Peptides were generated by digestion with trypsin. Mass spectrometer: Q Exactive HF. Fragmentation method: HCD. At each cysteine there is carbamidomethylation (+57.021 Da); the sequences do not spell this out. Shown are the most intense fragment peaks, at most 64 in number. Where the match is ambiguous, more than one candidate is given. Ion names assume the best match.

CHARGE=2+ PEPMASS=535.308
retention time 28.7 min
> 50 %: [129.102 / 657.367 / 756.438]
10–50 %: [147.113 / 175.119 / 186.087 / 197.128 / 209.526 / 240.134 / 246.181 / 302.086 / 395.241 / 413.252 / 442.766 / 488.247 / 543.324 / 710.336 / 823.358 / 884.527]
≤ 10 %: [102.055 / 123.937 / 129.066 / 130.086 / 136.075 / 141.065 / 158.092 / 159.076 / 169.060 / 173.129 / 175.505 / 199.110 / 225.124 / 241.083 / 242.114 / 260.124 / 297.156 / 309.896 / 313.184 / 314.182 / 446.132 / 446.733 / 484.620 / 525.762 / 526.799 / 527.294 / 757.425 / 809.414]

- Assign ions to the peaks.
  * 657.367 = y6
* 756.438 = y7
* 543.324 = y5
* 442.766 = y8 2+
* 413.252 = b4
* 884.527 = y8
* 186.087 = b2
* 395.241 = b4-H2O
* 175.119 = y1
* 527.294 = b5
* 169.060 = b2-NH3
* 159.076 = internal TG
* 297.156 = b3-NH3
* 526.799 = parent-NH3 2+
* 314.182 = b3
* 141.065 = internal TG-H2O
* 199.110 = internal PT
* 158.092 = a2

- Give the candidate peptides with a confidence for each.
  GQKVNPTGLR
Estimated probability: 0.99

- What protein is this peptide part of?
  Small ribosomal subunit protein uS3 (rpsC, A0A3Q8CNC3, Liquorilactobacillus nagelii), residues 2 to 11 (shared; other genes: 1).

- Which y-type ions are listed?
  y1, y5, y6, y7 and y8.

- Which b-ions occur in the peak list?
  b2, b3, b4 and b5.

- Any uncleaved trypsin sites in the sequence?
  1, namely after K3.